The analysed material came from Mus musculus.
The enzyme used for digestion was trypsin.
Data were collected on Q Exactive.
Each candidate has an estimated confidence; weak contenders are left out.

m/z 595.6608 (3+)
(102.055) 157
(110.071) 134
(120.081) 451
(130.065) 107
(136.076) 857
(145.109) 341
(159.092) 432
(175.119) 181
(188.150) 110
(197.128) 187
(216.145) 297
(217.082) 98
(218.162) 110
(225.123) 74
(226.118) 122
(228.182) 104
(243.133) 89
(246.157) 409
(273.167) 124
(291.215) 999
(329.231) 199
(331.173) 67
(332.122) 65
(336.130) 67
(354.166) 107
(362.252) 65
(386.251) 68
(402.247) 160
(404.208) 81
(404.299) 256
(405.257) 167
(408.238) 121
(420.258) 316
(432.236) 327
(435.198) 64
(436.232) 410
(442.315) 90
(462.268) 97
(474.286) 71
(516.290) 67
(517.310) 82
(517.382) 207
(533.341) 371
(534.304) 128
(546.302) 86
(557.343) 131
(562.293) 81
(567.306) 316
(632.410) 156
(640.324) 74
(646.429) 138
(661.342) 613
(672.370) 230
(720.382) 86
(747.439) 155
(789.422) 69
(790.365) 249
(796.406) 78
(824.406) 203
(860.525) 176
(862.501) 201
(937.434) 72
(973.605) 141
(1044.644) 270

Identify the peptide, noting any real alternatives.
(+144.10)-AGYPQYVSEILEK(+144.10) (confidence 99%)

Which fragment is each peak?
102.055 (immonium E), 136.076 (immonium Y), 145.109 (whole tag), 188.150 (a1), 216.145 (b1), 273.167 (b2), 291.215 (y1), 402.247 (y2-H2O), 408.238 (a3), 420.258 (y2), 436.232 (b3), 533.341 (y3), 646.429 (y4), 661.342 (b5), 796.406 (a6), 824.406 (b6), 862.501 (y6)

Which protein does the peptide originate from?
Leucine-rich PPR motif-containing protein, mitochondrial (Lrpprc, Q6PB66), residues 314 to 326.

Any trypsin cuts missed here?
None.

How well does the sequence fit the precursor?
Theoretical m/z 595.6606; mass error +0.3 ppm.